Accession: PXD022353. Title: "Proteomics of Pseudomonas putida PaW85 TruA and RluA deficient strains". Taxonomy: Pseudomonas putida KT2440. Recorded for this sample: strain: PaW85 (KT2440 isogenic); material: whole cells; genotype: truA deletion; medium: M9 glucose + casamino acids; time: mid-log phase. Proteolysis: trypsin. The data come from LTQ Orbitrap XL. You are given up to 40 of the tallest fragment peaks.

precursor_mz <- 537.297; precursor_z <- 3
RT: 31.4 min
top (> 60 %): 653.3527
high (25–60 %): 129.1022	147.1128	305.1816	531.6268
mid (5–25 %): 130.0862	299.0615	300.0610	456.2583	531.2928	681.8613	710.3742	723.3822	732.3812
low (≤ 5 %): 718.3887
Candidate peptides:
1. KDRPRQPQLADGTK (90%)
Formula: C67H116N24O22; Calculated mass: 1608.8696 Da; Matched intensity: 87%; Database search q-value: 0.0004; Organism: Pseudomonas putida; Residues the ladder does not order: K1-D2, R3-P7, Q8-D11
Peak annotations:
- 129.1022: y1-H2O
- 130.0862: y1-NH3
- 147.1128: y1
- 305.1816: y3
- 456.2583: y12^3
- 531.2928: p-H2O^3
- 531.6268: p-NH3^3
- 653.3527: b11^2
- 681.8613: b12^2
- 723.3822: b13-H2O^2
- 732.3812: y7